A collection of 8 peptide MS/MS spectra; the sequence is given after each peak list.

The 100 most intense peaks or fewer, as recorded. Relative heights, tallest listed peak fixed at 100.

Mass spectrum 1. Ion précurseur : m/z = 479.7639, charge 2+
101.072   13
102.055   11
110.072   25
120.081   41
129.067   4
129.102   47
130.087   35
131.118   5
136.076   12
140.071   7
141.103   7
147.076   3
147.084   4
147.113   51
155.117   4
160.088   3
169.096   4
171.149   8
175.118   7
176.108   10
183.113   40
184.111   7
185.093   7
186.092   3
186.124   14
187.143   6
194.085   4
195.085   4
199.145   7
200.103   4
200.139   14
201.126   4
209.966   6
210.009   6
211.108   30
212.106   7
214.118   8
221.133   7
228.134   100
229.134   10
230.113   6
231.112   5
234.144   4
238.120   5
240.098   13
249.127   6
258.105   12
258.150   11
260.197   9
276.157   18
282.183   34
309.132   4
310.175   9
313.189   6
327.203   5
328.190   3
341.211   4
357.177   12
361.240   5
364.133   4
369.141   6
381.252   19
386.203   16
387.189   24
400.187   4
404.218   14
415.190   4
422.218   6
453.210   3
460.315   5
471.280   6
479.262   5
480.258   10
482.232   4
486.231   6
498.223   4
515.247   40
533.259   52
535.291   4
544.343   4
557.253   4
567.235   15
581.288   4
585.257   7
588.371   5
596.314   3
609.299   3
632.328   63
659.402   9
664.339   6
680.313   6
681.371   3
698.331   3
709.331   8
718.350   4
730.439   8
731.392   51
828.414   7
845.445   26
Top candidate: LNVVEQEK [99%]
Annotation: 101.072 (immonium Q), 102.055 (immonium E), 129.102 (y1-H2O), 130.087 (y1-NH3), 147.113 (y1), 171.149 (internal-VV-CO), 186.124 (internal-NV-CO), 199.145 (internal-VV), 200.139 (a2), 211.108 (b2-NH3), 214.118 (internal-NV), 228.134 (b2), 258.150 (y2-H2O), 276.157 (y2), 310.175 (b3-NH3), 313.189 (internal-NVV), 327.203 (b3), 328.190 (internal-VVE), 357.177 (internal-VEQ), 386.203 (y3-H2O), 387.189 (y3-NH3), 404.218 (y3), 515.247 (y4-H2O), 533.259 (y4), 632.328 (y5), 731.392 (y6), 828.414 (y7-NH3), 845.445 (y7)

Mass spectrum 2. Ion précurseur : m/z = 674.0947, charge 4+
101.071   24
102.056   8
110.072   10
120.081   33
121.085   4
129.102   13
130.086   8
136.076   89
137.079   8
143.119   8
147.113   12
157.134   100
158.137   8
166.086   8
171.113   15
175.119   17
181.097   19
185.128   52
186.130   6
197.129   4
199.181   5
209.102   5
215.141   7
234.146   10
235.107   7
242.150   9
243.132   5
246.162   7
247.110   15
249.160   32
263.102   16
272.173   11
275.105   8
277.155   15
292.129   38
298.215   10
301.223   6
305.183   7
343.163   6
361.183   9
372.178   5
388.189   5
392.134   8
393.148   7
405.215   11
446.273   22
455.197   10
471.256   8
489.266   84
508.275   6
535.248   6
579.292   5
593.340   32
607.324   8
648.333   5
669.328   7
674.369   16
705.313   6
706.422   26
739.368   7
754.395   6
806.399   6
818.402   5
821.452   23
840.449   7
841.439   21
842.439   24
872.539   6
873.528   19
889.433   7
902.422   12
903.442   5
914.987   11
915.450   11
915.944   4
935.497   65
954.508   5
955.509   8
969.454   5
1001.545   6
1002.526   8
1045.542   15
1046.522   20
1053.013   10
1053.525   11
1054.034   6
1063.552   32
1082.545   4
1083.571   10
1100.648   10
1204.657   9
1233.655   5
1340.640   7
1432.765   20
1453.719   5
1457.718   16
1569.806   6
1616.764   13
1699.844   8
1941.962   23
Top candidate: AIIYQYIEEIYHRVPNSDPSASK [99%]
Annotation: 101.071 (immonium Q), 102.056 (immonium E), 110.072 (immonium H), 129.102 (y1-H2O), 130.086 (y1-NH3), 136.076 (immonium Y), 137.079 (immonium Y 13C), 147.113 (y1), 157.134 (a2), 158.137 (a2 13C), 185.128 (b2), 186.130 (b2 13C), 234.146 (y2), 298.215 (b3), 305.183 (y3), 343.163 (internal-PSAS), 372.178 (internal-IEE), 405.215 (internal-IYQ), 455.197 (internal-YQY), 471.256 (y5-H2O), 489.266 (y5), 579.292 (y11(2+)), 902.422 (y9), 1045.542 (b17(2+)), 1053.013 (y18(2+)), 1457.718 (y13), 1699.844 (y15), 1941.962 (y17)

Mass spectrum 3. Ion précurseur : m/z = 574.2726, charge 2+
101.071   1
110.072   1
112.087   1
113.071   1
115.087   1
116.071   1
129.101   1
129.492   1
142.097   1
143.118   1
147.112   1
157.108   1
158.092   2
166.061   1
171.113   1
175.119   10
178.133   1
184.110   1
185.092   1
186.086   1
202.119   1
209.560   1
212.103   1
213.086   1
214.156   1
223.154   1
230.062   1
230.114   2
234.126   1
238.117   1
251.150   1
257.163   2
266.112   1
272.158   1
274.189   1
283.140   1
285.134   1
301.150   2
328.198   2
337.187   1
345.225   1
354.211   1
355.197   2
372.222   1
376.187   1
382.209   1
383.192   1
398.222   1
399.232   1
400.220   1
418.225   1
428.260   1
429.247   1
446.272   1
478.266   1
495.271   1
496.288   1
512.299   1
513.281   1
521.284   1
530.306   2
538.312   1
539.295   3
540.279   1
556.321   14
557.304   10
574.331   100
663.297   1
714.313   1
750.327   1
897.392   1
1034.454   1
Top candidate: IHFSGTENDK [90%]
Annotation: 110.072 (immonium H), 129.101 (y1-H2O), 147.112 (y1), 223.154 (a2), 251.150 (b2), 376.187 (y3), 398.222 (b3), 663.297 (y6), 750.327 (y7), 897.392 (y8), 1034.454 (y9)

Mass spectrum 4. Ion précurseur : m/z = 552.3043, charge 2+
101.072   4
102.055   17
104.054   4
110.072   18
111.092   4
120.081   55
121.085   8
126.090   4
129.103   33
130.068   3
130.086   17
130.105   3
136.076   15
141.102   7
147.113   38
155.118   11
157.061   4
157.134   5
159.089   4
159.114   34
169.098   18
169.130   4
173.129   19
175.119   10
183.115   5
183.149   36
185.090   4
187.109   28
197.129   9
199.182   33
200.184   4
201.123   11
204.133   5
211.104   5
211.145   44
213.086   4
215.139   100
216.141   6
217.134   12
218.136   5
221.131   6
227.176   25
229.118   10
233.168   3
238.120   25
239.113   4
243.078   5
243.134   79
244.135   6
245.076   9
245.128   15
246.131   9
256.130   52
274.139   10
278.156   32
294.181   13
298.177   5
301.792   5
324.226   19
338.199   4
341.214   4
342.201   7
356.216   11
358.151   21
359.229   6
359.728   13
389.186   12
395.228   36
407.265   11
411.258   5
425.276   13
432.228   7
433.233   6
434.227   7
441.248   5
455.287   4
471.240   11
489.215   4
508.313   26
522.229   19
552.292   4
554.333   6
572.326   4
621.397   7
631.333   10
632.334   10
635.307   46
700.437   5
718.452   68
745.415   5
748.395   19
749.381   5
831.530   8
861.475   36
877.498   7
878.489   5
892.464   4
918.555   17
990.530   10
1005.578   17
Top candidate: LELILDEMK [99%]
Annotation: 102.055 (immonium E), 104.054 (immonium M), 129.103 (y1-H2O), 130.086 (y1-NH3), 130.105 (y1-H2O 13C), 147.113 (y1), 215.139 (a2), 216.141 (a2 13C), 243.134 (b2), 244.135 (b2 13C), 278.156 (y2), 342.201 (internal-ILD), 356.216 (b3), 389.186 (y3-H2O), 455.287 (internal-LILD), 522.229 (y4), 635.307 (y5), 748.395 (y6), 861.475 (y7), 990.530 (y8)

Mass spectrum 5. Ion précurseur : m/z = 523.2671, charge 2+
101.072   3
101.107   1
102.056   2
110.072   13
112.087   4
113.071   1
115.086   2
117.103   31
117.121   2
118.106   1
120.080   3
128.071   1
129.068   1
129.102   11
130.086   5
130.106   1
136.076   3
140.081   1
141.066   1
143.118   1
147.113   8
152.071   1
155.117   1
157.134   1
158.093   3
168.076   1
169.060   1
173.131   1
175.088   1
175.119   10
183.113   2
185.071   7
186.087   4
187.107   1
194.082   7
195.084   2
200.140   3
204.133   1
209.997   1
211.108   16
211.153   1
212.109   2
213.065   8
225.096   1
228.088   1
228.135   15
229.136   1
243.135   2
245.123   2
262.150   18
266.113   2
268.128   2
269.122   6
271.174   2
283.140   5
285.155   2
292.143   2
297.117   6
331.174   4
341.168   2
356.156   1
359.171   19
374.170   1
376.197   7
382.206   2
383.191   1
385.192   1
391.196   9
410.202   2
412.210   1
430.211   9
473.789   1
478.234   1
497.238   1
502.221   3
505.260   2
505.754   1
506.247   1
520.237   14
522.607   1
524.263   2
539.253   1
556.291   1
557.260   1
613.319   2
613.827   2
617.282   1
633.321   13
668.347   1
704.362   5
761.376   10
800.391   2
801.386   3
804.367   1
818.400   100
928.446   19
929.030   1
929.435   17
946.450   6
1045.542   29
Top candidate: VQGGALEESR [99%]
Annotation: 101.072 (immonium Q), 102.056 (immonium E), 112.087 (immonium R-NH3), 158.093 (y1-NH3), 175.119 (y1), 186.087 (internal-QG), 200.140 (a2), 211.108 (b2-NH3), 212.109 (b2-NH3 13C), 228.135 (b2), 229.136 (b2 13C), 243.135 (internal-LE), 245.123 (y2-NH3), 262.150 (y2), 268.128 (b3-NH3), 285.155 (b3), 374.170 (y3-NH3), 391.196 (y3), 502.221 (y4-H2O), 520.237 (y4), 633.321 (y5), 704.362 (y6), 761.376 (y7), 800.391 (y8-H2O), 801.386 (y8-NH3), 818.400 (y8), 928.446 (y9-H2O), 929.435 (y9-NH3), 946.450 (y9)

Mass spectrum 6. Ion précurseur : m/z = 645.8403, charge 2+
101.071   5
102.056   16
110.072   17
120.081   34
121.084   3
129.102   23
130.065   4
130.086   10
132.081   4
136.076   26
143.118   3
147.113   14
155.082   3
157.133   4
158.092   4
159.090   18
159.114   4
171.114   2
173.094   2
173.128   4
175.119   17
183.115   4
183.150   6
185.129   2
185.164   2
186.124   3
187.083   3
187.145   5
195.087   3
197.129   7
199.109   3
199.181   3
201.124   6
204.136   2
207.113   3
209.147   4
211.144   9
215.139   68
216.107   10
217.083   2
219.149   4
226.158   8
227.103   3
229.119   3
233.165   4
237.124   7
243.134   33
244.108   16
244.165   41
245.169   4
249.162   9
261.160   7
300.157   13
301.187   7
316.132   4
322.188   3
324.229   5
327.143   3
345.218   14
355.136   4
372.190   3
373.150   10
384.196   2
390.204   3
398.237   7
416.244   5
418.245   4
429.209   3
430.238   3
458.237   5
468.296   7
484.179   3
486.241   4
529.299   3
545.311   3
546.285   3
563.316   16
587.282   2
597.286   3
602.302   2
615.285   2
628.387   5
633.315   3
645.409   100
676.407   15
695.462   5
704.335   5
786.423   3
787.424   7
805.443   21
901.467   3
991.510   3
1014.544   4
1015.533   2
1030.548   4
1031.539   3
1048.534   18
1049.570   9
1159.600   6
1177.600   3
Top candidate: LEGWELFATPK [99%]
Annotation: 102.056 (immonium E), 120.081 (immonium F), 121.084 (immonium F 13C), 129.102 (y1-H2O), 130.086 (y1-NH3), 147.113 (y1), 159.090 (immonium W), 171.114 (internal-TP-CO), 199.109 (internal-TP), 215.139 (a2), 233.165 (internal-LF-CO), 243.134 (b2), 244.108 (internal-GW), 244.165 (y2), 245.169 (y2 13C), 261.160 (internal-LF), 300.157 (b3), 316.132 (internal-WE), 345.218 (y3), 372.190 (internal-ELF-H2O), 373.150 (internal-EGW), 390.204 (internal-ELF), 398.237 (y4-H2O), 416.244 (y4), 458.237 (a4), 486.241 (b4), 545.311 (y5-H2O), 546.285 (y5-NH3), 563.316 (y5), 587.282 (a5), 615.285 (b5), 676.407 (y6), 787.424 (y7-H2O), 805.443 (y7), 991.510 (y8), 1030.548 (y9-H2O), 1048.534 (y9), 1159.600 (y10-H2O), 1177.600 (y10)

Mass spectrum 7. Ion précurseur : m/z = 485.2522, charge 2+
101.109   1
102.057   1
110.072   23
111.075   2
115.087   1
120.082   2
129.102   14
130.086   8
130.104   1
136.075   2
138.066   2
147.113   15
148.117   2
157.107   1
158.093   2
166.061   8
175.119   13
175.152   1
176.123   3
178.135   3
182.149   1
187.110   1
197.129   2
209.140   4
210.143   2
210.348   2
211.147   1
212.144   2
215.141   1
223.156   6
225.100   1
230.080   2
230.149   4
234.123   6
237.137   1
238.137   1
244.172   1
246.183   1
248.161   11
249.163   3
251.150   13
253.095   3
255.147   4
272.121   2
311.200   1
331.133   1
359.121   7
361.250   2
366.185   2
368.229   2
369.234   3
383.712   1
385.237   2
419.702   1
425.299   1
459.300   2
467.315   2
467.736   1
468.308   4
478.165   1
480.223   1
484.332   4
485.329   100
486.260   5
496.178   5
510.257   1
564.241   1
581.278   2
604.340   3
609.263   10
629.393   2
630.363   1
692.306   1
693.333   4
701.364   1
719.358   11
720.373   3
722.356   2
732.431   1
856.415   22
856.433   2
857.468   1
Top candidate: LHDNEITK [99%]
Annotation: 101.109 (immonium K), 102.057 (immonium E), 110.072 (immonium H), 111.075 (immonium H 13C), 129.102 (y1-H2O), 130.086 (y1-NH3), 130.104 (y1-H2O 13C), 147.113 (y1), 148.117 (y1 13C), 197.129 (internal-IT-H2O), 215.141 (internal-IT), 223.156 (a2), 225.100 (internal-HD-CO), 230.149 (y2-H2O), 237.137 (y4-NH3(2+)), 248.161 (y2), 249.163 (y2 13C), 251.150 (b2), 253.095 (internal-HD), 359.121 (internal-DNE), 361.250 (y3), 419.702 (y7-H2O(2+)), 480.223 (b4), 496.178 (internal-HDNE), 609.263 (b5), 719.358 (y6), 722.356 (b6), 856.415 (y7)

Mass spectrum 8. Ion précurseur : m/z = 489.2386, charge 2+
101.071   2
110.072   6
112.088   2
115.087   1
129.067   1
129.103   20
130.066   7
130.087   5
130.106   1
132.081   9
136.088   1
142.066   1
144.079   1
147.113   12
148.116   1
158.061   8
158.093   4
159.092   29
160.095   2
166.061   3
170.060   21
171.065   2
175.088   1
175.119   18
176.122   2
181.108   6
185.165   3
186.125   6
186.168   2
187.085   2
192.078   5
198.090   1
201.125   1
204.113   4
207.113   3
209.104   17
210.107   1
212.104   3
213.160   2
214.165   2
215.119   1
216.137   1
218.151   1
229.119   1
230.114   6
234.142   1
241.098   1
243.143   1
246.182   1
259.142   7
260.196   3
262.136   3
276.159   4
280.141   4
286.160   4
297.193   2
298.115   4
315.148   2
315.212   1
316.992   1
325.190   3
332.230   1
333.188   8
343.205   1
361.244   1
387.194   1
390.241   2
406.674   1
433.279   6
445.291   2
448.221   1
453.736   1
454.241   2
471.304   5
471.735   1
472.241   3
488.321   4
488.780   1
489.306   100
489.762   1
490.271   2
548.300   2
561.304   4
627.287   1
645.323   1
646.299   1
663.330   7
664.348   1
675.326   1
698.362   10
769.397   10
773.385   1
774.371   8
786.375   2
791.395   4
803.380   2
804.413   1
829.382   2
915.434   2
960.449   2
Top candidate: WQDDTGKK [99%]
Annotation: 101.071 (immonium Q), 129.103 (y1-H2O), 130.087 (y1-NH3), 130.106 (y1-H2O 13C), 147.113 (y1), 148.116 (y1 13C), 159.092 (immonium W), 160.095 (immonium W 13C), 298.115 (b2-NH3), 315.148 (b2), 332.230 (y3), 387.194 (y7-H2O(2+)), 433.279 (y4), 548.300 (y5), 645.323 (y6-H2O), 646.299 (y6-NH3), 663.330 (y6), 773.385 (y7-H2O), 774.371 (y7-NH3), 791.395 (y7)

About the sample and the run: organism=Rattus norvegicus. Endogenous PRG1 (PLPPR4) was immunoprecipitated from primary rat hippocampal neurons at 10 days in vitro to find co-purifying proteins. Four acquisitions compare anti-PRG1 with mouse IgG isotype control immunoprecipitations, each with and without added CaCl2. The protein sample was treated with trypsin for digestion. Acquired on Q Exactive HF-X. The peak lists were processed by MaxQuant, which moves fragments of known charge to their 1+ m/z.